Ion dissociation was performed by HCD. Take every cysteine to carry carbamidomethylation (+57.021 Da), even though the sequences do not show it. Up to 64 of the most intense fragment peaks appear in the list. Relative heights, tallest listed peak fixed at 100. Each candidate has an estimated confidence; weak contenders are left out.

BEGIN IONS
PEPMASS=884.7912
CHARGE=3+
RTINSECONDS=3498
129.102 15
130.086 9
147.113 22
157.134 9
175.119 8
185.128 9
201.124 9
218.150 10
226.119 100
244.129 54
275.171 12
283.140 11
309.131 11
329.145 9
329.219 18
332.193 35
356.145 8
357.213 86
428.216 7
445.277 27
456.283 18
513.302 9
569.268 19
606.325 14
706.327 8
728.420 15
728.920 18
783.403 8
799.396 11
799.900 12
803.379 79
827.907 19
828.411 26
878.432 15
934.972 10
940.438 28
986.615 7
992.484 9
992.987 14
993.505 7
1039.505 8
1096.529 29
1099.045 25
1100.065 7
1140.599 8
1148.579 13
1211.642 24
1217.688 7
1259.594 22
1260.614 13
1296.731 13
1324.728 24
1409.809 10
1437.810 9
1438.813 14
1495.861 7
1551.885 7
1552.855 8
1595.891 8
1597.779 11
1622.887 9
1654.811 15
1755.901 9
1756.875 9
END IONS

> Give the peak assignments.
226.119 (b2-H2O), 357.213 (b3), 803.379 (y7), 244.129 (b2), 1096.529 (y10), 940.438 (y8), 828.411 (y15²⁺ M+1), 1099.045 (y21²⁺), 1259.594 (y11), 827.907 (y15²⁺), 569.268 (y5), 456.283 (b4), 329.219 (a3), 878.432 (y16²⁺), 1654.811 (y15), 992.987 (y18²⁺ M+1), 1148.579 (y22²⁺), 799.900 (y14²⁺ M+1), 1597.779 (y14), 283.140 (int GPQ), 799.396 (y14²⁺), 934.972 (y17²⁺), 513.302 (b5), 992.484 (y18²⁺), 329.145 (int GGVD), 1039.505 (y9), 706.327 (y6), 175.119 (y1)

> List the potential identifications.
{"[+43.0058]-SLIVGGVDLTGPQLYGVHPHGSYSR": "very high"}

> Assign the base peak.
The peak at m/z 226.119 is the ion b2-H2O, which here means the first 2 residues (SL), charge 1+ after loss of water.

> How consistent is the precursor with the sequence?
The theoretical value, m/z 884.7891, yields a relative error of +2.3 ppm.